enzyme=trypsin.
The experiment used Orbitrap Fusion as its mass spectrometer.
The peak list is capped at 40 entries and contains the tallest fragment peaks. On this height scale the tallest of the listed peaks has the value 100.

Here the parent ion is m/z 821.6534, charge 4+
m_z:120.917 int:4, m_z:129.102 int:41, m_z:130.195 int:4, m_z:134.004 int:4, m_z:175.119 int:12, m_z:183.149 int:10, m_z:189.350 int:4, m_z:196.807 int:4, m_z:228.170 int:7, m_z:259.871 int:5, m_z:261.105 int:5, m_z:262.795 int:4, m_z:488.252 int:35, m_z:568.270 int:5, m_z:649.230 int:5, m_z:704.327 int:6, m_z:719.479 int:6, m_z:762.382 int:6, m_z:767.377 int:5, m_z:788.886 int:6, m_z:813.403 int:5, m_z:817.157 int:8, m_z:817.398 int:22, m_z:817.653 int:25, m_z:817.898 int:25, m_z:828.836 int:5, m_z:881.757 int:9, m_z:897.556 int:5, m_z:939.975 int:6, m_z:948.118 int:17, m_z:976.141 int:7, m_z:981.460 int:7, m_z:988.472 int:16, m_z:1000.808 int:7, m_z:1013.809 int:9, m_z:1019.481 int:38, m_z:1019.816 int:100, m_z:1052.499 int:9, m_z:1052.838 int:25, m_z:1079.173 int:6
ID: KVGGTGAAGGRPGNEPMLVEMSPDGSSLENGRR - 60%
Measured neutral mass: 3282.584 Da
Assigned peaks: {"y1": 175.119, "y9++": 488.252, "y19++": 1052.499, "y29+++": 981.460, "y31+++": 1019.481, "b2": 228.170, "b20++": 939.975, "parent-H2O++++": 817.157, "y31+++ isotope": 1019.816}